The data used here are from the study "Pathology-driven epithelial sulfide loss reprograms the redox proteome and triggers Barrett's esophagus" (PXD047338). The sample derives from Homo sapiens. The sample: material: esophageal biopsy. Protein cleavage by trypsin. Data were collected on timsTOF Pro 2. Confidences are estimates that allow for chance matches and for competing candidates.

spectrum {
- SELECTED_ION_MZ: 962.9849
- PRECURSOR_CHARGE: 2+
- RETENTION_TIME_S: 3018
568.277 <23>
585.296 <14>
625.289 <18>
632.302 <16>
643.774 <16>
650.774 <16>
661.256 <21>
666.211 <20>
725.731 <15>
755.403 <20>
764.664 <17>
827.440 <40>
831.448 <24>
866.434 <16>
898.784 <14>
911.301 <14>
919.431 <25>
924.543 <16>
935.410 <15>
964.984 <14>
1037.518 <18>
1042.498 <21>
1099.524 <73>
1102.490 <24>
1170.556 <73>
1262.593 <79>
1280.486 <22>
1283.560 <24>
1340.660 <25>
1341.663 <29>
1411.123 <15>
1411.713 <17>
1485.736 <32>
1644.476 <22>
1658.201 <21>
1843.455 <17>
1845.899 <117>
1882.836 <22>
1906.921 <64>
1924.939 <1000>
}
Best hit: QGASGIAGLAGPGGGSGAAAGAGGR
Match confidence: 0.90
Calculated monoisotopic mass: 1923.9511 Da; Mass error: +2.2 ppm; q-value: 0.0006; Protein: TMF-regulated nuclear protein 1 (TRNP1, Q6NT89); Protein's organism: Homo sapiens; Observed mass: 1923.955 Da
Interpreted peaks:
  585.296 b7
  625.289 b8-NH3
  755.403 b9
  866.434 b11-NH3
  1042.498 y14
  1099.524 y15
  1170.556 y16
  1340.660 y18
  1341.663 y18 13C
  1924.939 p